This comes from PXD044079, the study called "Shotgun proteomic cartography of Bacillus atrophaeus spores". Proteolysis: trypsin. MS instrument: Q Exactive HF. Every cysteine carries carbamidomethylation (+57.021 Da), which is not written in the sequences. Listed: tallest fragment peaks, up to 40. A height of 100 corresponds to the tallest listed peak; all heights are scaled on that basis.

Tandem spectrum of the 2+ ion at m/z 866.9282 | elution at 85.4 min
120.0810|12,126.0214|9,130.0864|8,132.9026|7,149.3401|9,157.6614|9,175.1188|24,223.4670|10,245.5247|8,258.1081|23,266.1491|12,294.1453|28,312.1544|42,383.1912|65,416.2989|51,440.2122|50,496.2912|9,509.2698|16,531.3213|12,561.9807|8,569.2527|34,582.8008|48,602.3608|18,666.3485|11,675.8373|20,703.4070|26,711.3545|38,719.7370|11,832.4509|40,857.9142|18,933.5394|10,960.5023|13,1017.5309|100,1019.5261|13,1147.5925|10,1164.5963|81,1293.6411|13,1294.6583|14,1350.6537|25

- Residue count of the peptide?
  Residues: 16.

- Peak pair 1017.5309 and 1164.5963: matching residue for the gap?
  The separation is 147.0654, consistent with phenylalanine (F) at residue mass 147.0684.

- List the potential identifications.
  [-17.0265]-QTVAGEFGQETADKLR
Est. probability: 99%

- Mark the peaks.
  {"imm(F)": 120.08, "y1+": 175.12, "int(QE)": 258.11, "b3-H2O+": 294.15, "b3+": 312.15, "b4+": 383.19, "y3+": 416.30, "b5+": 440.21, "y9++": 509.27, "y4+": 531.32, "b6+": 569.25, "y10++": 582.80, "y5+": 602.36, "y12++": 675.84, "y6+": 703.41, "y13++": 711.35, "y7+": 832.45, "parent-H2O++": 857.91, "y8+": 960.50, "y9+": 1017.53, "y10+": 1164.60, "y11+": 1293.64, "y12+": 1350.65}

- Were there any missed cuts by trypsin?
  The peptide has 1, after K14.

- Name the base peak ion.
  m/z 1017.5309 is assigned as y9+, that is, the last 9 residues (GQETADKLR), charge 1+.

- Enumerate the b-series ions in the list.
  b3, b4, b5 and b6.